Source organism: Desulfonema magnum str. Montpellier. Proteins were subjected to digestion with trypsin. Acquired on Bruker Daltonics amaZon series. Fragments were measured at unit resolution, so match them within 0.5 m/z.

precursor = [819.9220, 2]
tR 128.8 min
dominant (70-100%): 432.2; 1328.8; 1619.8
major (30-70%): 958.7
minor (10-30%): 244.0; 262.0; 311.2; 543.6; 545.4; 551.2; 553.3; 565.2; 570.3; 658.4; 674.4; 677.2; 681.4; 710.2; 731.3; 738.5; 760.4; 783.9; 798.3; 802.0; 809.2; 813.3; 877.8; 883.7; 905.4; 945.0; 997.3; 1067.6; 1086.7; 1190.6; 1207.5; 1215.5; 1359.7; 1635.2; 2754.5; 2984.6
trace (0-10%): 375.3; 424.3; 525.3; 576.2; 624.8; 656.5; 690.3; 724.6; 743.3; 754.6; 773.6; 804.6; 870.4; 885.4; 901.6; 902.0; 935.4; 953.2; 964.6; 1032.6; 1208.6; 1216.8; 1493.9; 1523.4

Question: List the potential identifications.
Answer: YFLEQGNEIIGLDK (99%)

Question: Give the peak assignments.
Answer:
mz,ion
1328.8,y12
432.2,y4
958.7,y9
1359.7,b12-H2O
545.4,y5
262.0,y2
738.5,b6
553.3,b4
1086.7,y10
1190.6,b10-NH3
1207.5,b10
311.2,b2
681.4,b5
710.2,a6
244.0,y2-H2O
658.4,y6
1215.5,y11
964.6,b8-NH3
375.3,y3
1208.6,b10 iso1
525.3,a4
901.6,y8
424.3,b3

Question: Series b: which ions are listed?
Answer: b2, b3, b4, b5, b6 and b10.

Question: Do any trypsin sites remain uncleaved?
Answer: Count: 0.

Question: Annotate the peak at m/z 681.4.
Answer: The peak at m/z 681.4 is the ion b5, which here means the first 5 residues (YFLEQ), charge 1+.